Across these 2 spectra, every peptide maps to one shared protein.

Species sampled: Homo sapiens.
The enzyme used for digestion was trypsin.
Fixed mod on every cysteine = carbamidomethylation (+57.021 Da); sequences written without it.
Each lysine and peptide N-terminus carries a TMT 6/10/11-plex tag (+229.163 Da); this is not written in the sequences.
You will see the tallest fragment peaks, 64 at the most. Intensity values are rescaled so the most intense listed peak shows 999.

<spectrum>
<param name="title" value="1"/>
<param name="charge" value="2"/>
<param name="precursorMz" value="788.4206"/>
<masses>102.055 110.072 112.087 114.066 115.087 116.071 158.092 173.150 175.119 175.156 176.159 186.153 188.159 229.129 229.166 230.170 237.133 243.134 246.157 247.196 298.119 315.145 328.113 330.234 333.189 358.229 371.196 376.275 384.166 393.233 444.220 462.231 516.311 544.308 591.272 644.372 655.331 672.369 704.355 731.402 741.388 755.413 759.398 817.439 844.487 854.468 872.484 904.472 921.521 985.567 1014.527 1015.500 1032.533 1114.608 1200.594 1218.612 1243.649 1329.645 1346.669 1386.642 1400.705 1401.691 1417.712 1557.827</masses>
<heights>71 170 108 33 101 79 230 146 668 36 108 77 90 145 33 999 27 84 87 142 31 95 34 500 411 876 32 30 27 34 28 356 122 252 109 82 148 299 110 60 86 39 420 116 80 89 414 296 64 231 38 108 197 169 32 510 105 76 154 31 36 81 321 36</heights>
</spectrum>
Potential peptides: {"QWQSLIEESAR": "firm"}
Ions assigned: immonium E 102.055, immonium R-NH3 112.087, y1-NH3 158.092, y1 175.119, y2-NH3 229.129, cleaved tag 230.170, int. IE 243.134, y2 246.157, int. WQ 315.145, a1 330.234, y3 333.189, b1 358.229, y4-H2O 444.220, y4 462.231, a2 516.311, b2 544.308, y5 591.272, a3 644.372, b3 672.369, y6 704.355, a4 731.402, b4-H2O 741.388, b4 759.398, y7 817.439, a5 844.487, b5-H2O 854.468, b5 872.484, y8 904.472, b6 985.567, y9-H2O 1014.527, y9-NH3 1015.500, y9 1032.533, b7 1114.608, y10-H2O 1200.594, y10 1218.612, b8 1243.649

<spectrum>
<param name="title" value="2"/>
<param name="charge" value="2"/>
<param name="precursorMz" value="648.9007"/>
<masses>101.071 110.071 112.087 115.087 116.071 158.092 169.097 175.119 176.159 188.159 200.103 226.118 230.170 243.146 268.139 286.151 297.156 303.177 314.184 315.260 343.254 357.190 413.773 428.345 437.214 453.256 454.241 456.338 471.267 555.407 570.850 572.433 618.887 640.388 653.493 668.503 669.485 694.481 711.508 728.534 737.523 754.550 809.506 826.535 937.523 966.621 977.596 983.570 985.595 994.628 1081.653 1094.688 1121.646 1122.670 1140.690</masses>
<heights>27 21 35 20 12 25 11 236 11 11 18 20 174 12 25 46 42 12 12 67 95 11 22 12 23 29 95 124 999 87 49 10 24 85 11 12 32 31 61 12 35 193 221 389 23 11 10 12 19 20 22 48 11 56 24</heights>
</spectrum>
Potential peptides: {"LLVRDPAQR": "firm"}
Ions assigned: immonium Q 101.071, immonium R-NH3 112.087, y1-NH3 158.092, int. PA 169.097, y1 175.119, int. AQ 200.103, cleaved tag 230.170, y2-NH3 286.151, int. PAQ 297.156, y2 303.177, a1 315.260, b1 343.254, y3-NH3 357.190, b5++ 413.773, a2 428.345, y4-H2O 453.256, y4-NH3 454.241, b2 456.338, y4 471.267, b3 555.407, precursor-NH3++ 640.388, b4-NH3 694.481, b4 711.508, b5-NH3 809.506, b5 826.535, y8-NH3 937.523, b7-NH3 977.596, b7 994.628

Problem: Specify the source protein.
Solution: Serine/threonine-protein kinase PAK 4 (PAK4, O96013).

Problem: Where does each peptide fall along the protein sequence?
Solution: QWQSLIEESAR (38-48), LLVRDPAQR (552-560).

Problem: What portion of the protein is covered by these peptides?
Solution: 20/591 residues (3%).